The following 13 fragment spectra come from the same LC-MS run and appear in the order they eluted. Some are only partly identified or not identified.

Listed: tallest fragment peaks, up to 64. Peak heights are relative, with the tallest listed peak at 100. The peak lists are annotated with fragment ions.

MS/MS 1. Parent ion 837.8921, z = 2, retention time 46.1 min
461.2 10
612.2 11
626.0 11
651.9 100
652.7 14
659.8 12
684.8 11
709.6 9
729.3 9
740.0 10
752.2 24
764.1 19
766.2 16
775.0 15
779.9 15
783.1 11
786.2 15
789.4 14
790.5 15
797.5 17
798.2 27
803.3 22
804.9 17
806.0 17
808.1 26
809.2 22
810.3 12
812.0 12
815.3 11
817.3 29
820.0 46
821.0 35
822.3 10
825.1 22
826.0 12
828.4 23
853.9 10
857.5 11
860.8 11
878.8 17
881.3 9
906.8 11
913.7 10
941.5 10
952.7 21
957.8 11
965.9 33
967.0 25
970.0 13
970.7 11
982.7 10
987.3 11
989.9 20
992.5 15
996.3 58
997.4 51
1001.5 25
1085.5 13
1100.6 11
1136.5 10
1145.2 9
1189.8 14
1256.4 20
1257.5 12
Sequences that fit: no reliable match
Measured neutral mass: 1673.770 Da

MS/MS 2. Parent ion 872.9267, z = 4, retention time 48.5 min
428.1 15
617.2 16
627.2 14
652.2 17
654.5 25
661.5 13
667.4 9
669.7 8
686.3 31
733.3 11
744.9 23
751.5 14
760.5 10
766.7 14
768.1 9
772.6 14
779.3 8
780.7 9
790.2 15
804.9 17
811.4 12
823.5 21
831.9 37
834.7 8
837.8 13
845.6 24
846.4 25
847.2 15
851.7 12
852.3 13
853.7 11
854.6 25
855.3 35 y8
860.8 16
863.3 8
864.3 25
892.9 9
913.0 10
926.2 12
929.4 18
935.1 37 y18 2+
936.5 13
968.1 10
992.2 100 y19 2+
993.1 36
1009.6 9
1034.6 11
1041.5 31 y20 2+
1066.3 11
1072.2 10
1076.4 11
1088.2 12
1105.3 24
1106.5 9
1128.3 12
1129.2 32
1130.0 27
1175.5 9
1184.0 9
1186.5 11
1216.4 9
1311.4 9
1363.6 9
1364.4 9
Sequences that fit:
  IPSTVDSNYQQSSVNQPVNAMSSQAAN[+0.9840]ARPTPK (20%)
  IPSTVDSNYQQSSVN[+0.9840]QPVNAMSSQAANARPTPK (15%)
  IPSTVDSNYQQSSVNQ[+0.9840]PVNAMSSQAANARPTPK (15%)
  IPSTVDSNYQQSSVNQPVN[+0.9840]AMSSQAANARPTPK (15%)
Measured neutral mass: 3487.678 Da

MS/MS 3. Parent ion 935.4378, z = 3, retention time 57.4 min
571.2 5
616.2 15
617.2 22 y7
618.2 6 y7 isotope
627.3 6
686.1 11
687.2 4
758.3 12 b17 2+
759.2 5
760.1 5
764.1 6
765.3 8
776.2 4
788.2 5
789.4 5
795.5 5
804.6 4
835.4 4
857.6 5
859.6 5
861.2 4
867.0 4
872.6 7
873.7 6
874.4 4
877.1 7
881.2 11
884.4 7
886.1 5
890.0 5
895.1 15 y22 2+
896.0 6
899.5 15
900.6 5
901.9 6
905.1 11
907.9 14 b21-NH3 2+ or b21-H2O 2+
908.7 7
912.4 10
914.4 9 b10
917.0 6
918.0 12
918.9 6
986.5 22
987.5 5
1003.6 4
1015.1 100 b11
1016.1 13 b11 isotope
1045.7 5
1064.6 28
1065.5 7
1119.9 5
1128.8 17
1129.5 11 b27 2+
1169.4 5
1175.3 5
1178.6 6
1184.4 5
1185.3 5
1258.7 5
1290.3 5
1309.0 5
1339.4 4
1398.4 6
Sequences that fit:
  AAGDGDVKLSTLGSGGESGGDGSPGGAGATAAR picked at isotope +1 (30%)
Measured neutral mass: 2803.292 Da (M+1 peak)

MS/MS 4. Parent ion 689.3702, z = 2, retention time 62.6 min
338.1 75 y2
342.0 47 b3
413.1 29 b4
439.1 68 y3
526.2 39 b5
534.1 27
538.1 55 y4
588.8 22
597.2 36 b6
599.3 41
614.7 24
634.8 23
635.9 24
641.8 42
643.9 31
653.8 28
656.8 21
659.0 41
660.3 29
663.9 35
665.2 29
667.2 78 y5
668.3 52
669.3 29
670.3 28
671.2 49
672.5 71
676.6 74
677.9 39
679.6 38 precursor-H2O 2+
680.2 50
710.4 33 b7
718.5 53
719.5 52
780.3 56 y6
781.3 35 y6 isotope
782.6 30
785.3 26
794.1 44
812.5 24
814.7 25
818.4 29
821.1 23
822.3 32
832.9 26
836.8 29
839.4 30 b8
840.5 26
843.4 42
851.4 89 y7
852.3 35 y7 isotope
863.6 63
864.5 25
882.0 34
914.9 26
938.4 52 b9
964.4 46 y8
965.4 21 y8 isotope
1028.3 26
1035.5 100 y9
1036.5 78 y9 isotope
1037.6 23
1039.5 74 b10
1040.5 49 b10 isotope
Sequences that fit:
  NNIALALEVTYR picked at isotope +1 (75%)
Measured neutral mass: 1376.726 Da (M+1 peak)

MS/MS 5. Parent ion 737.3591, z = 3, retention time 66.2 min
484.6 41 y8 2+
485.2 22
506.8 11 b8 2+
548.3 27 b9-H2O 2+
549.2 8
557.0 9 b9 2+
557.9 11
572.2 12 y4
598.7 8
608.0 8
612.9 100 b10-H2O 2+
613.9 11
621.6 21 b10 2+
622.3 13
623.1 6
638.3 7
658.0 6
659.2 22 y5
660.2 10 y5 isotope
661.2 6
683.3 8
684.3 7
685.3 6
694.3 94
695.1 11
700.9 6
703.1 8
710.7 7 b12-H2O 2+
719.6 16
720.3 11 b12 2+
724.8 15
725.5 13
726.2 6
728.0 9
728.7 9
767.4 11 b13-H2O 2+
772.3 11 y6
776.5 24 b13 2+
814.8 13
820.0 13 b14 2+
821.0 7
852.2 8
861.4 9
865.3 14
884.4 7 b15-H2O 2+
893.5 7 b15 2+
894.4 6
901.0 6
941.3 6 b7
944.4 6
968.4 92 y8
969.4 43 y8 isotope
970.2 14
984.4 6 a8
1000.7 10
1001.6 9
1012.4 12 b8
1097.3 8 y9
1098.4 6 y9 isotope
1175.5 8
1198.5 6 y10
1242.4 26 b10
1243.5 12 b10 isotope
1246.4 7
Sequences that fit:
  RLETYYN[+0.9840]ATEPVISFYDK (85%)
Intensity explained: 57%
Measured neutral mass: 2209.055 Da

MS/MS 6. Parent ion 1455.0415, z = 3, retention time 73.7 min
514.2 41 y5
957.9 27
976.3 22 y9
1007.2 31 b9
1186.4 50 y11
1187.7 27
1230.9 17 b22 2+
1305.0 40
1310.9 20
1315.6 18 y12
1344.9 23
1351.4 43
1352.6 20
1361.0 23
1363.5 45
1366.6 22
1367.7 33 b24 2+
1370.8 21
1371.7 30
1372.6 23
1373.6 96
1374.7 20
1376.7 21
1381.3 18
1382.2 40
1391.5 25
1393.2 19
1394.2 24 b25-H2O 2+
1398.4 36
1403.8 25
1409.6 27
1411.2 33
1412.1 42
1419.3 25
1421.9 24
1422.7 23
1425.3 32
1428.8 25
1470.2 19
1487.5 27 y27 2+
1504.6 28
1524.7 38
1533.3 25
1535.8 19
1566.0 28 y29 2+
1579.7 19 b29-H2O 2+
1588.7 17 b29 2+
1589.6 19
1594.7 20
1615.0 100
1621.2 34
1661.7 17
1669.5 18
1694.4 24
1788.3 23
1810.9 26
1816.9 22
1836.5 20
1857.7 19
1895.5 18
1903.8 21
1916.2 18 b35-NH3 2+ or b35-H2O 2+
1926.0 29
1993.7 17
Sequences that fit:
  TTEYVVSNLKPGVNYYFQVSAVNC[+57.0215]AGQGEPITMTEPAQAK picked at isotope +1 (55%)
  TTEYVVSNLKPGVNYYFQVSAVN[+0.9840]C[+57.0215]AGQGEPITMTEPAQAK (20%)
  TTEYVVSNLKPGVNYYFQVSAVNC[+57.0215]AGQ[+0.9840]GEPITMTEPAQAK (10%)
Measured neutral mass: 4362.103 Da (M+1 peak)

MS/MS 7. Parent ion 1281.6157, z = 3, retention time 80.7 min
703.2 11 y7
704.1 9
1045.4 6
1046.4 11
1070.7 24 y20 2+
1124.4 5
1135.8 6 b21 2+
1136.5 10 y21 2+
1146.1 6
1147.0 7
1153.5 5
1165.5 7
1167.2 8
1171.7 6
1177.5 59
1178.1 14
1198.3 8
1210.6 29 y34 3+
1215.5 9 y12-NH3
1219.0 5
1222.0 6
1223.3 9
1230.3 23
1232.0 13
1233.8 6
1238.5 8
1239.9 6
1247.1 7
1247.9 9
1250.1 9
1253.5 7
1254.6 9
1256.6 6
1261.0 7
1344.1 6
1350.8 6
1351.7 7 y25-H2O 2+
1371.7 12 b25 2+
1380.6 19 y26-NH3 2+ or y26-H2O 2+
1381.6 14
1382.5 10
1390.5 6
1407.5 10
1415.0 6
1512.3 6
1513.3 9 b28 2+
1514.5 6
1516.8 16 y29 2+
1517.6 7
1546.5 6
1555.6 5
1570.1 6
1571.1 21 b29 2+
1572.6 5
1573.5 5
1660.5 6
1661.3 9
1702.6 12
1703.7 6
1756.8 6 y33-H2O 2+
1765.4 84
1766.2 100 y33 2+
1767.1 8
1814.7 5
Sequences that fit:
  NVVPIC[+57.0215]QPSAGVHIVMPGYYSPEN[+0.9840]MGLLDPATSDGR (20%)
  NVVPIC[+57.0215]QPSAGVHIVMPGYYSPENMGLLDPATSDGR picked at isotope +1 (5%)
Measured neutral mass: 3841.825 Da

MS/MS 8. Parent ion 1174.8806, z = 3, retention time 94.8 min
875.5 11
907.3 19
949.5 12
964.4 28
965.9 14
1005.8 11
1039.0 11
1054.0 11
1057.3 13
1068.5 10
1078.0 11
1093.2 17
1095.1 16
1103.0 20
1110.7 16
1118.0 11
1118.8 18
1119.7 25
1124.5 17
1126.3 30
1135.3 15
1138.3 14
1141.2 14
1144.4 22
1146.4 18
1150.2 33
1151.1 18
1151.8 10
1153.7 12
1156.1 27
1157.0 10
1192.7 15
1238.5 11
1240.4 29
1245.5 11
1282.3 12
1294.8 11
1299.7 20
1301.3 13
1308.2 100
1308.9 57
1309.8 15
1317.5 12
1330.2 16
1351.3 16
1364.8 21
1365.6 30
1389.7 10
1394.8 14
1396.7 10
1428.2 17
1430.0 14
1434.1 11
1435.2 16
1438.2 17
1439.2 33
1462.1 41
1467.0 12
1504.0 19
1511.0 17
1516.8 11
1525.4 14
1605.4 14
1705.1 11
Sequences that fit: unknown
Measured neutral mass: 3521.620 Da

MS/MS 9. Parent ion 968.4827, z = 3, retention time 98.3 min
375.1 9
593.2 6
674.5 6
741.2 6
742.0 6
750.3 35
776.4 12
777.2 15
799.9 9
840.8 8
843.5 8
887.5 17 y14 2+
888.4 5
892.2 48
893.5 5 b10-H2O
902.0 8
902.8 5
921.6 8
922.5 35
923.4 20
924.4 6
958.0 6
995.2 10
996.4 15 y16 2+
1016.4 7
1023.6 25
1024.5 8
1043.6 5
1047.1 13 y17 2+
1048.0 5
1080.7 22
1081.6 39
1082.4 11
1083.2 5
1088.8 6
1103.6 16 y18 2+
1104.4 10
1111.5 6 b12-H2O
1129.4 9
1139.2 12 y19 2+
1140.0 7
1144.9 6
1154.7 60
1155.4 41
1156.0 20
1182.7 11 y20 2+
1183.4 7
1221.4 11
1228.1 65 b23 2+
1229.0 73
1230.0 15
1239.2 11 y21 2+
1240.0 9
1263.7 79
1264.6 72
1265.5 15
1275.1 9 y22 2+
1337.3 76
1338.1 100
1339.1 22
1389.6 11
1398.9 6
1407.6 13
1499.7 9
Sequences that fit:
  AGLLALSALTFAGLC[+57.0215]YFNYHDVGIC[+57.0215]R picked at isotope +1 (70%)
Measured neutral mass: 2902.426 Da (M+1 peak)

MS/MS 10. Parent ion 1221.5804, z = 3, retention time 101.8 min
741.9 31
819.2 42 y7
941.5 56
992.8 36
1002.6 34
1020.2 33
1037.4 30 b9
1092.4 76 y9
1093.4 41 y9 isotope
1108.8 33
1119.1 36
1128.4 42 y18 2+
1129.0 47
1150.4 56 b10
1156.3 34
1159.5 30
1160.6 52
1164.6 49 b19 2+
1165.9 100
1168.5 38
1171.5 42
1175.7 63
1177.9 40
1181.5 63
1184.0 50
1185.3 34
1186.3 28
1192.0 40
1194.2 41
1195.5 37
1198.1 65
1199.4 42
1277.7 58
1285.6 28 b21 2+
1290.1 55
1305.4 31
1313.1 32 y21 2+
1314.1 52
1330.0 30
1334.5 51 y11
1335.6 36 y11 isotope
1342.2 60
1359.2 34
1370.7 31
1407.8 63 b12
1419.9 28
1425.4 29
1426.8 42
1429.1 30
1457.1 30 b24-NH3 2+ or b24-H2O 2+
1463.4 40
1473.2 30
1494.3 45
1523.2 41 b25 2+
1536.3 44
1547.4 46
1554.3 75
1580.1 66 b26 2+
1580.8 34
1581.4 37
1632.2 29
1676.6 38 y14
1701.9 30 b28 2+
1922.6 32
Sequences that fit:
  IENISHLTELQEFWMNDNLLESWSDLDELK picked at isotope +1 (70%)
  IENISHLTELQEFWMN[+0.9840]DNLLESWSDLDELK (5%)
Measured neutral mass: 3661.719 Da (M+1 peak)

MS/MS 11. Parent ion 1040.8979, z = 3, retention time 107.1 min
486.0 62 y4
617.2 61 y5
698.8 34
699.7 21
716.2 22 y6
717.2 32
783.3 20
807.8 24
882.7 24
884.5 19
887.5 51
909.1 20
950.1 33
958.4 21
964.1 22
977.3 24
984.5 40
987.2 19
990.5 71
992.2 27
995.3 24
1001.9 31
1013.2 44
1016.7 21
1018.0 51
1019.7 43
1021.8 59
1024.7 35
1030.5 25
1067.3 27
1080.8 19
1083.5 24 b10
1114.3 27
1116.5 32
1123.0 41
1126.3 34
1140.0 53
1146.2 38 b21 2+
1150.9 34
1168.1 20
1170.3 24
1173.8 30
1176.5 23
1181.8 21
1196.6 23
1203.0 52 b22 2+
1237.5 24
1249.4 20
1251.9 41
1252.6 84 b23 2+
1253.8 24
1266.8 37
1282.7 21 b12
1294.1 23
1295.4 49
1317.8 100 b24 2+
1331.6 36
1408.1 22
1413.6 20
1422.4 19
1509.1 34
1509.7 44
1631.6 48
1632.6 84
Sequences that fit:
  LLAVEAC[+57.0215]VNIAQLLPQEDLEALVMPTLR picked at isotope +1 (50%)
  LLAVEAC[+57.0215]VNIAQLLPQ[+0.9840]EDLEALVMPTLR (10%)
Measured neutral mass: 3119.672 Da (M+1 peak)

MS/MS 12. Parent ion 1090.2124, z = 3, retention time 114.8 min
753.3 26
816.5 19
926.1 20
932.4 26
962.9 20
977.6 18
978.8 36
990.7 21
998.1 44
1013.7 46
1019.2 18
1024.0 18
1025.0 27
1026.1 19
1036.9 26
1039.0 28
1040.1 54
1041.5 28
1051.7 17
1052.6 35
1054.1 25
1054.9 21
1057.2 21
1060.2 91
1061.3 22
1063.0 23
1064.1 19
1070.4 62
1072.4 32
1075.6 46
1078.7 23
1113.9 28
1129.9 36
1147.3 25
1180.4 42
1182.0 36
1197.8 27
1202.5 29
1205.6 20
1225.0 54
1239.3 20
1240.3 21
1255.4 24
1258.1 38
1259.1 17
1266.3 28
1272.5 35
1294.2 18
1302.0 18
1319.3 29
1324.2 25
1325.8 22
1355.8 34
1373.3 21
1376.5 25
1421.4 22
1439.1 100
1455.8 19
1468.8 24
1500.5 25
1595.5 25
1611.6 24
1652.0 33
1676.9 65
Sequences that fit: unidentified
Measured neutral mass: 3267.615 Da

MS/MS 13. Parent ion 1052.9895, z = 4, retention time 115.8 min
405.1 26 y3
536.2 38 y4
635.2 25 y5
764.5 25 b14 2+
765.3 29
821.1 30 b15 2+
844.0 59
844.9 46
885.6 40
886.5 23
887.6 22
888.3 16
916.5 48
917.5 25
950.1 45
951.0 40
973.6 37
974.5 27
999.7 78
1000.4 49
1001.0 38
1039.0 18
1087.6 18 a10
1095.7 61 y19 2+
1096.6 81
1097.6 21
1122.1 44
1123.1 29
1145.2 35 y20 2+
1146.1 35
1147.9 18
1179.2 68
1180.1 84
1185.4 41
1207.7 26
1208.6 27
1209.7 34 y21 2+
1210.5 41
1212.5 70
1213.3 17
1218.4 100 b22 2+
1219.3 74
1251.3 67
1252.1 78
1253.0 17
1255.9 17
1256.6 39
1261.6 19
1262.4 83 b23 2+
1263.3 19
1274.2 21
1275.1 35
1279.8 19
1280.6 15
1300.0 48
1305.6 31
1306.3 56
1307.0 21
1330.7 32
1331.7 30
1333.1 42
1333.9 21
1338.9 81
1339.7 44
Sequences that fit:
  MLGQTPTKEELDAIIEEVDEDGSGTIDFEEFLVMMVR with a sodium ion in place of a proton (+21.982 Da) (unlocalised) (40%)
Measured neutral mass: 4207.929 Da

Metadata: Digestion of the proteins employed trypsin. Peptides were fragmented with CID. The fragment scans are low resolution (about ±0.5 m/z).